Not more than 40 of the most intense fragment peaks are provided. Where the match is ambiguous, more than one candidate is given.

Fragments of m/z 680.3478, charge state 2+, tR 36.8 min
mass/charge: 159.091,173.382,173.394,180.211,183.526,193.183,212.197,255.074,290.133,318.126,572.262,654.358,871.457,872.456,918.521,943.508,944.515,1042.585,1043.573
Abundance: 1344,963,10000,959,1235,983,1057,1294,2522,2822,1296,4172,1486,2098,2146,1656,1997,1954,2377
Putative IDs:
  WMVAFAPAQNPK | 0.90
PTMs: none | Calculated mass: 1358.6805 Da | Mass error: +0.4 ppm | Intensity explained: 39% | Bond coverage: 4 of 11 | Observed mass: 1358.681 Da | Cleavage: one end was not made by the enzyme
Peak assignments:
654.358	y6
318.126	b2
290.133	a2
872.456	y8
1042.585	y10
943.508	y9
159.091	imm. W

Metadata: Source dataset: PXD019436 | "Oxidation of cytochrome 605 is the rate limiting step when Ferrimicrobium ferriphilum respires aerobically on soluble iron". Species sampled: Ferrimicrobium acidiphilum DSM 19497. Experimental condition: run type: fraction series; strain: DSM 19497; material: cells; fraction: basic reverse phase fraction 03. Proteolysis was carried out with trypsin. Note that the data were acquired on Orbitrap Fusion with HCD fragmentation.